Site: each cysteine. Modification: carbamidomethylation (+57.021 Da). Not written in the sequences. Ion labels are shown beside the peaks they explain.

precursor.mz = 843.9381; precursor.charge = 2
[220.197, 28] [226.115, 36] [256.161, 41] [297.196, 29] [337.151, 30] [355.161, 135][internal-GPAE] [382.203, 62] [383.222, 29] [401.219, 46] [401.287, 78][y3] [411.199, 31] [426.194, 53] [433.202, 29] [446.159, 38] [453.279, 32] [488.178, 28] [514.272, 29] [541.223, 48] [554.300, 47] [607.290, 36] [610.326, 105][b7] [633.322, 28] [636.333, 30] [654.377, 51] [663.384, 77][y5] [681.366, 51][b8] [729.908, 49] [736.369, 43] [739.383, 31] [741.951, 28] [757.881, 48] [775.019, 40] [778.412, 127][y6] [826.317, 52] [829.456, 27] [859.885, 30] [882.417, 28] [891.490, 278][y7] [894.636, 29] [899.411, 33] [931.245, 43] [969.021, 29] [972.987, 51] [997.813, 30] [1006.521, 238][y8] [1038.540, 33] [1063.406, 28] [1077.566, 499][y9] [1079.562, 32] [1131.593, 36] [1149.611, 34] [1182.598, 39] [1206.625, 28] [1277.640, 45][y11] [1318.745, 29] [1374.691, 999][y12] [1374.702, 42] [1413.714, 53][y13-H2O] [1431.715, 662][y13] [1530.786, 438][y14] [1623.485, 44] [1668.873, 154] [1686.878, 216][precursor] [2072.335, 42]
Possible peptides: {"GVVGPAEADIDFDIIR": 0.99}
Modifications: none | Molecular formula: C75H119N19O25 | Mass error: -0.5 ppm | Matched intensity: 68% | Cleavages seen: 10 of 15 | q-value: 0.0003 | Source protein: Filamin-A (FLNA, P21333) | Neutral mass: 1685.862 Da | Residues whose order the peaks leave open: G1-V2, A6-E7, F12-D13, I14-R16

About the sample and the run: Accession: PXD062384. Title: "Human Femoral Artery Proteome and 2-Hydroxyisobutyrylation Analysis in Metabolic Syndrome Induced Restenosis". In terms of species, the sample is from Homo sapiens. Digested with trypsin. Recorded on timsTOF Pro. The peak lists were processed by MaxQuant, which moves fragments of known charge to their 1+ m/z.